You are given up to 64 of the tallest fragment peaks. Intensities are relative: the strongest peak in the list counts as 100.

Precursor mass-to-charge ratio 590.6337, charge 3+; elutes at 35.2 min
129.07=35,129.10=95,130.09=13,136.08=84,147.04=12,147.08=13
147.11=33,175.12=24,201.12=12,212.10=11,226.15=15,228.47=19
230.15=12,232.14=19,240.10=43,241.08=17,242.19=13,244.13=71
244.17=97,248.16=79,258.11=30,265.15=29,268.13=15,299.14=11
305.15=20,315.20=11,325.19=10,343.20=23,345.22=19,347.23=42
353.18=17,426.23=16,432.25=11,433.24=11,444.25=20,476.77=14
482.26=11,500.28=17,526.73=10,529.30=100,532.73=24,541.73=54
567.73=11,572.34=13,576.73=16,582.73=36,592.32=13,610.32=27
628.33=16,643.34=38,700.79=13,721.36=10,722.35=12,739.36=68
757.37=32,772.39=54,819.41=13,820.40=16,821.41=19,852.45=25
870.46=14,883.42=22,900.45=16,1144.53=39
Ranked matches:
1. EQLKEELQENPSTPK, 99%
PTMs: none
Monoisotopic mass: 1768.8843 Da
Explained intensity: 51%
Bonds covered: 11 of 14
Protein: Serine/threonine-protein kinase TAO2 (TAOK2, Q9UL54)
Protein positions: 592-606
Organism: Homo sapiens
Peaks accounted for: 129.10 (y1-H2O) | 130.09 (y1-NH3) | 147.11 (y1) | 212.10 (internal NP) | 226.15 (y2-H2O) | 240.10 (b2-H2O) | 241.08 (b2-NH3) | 242.19 (internal LK) | 244.17 (y2) | 258.11 (b2) | 265.15 (y5²⁺) | 343.20 (a3) | 345.22 (y3) | 353.18 (b3-H2O) | 432.25 (y4) | 482.26 (b4-NH3) | 529.30 (y5) | 610.32 (b5-H2O) | 628.33 (b5) | 643.34 (y6) | 739.36 (b6-H2O) | 757.37 (b6) | 772.39 (y7) | 852.45 (b7-H2O) | 870.46 (b7) | 883.42 (y8-NH3) | 900.45 (y8)

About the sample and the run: The material is from Homo sapiens. Experimental condition: strain: HEK-293T; material: nuclear extract; extract: mNeonGreen-Trap immunoprecipitation. Peptides were produced with trypsin as the protease. Recorded with HCD fragmentation (instrument: Orbitrap Exploris 480).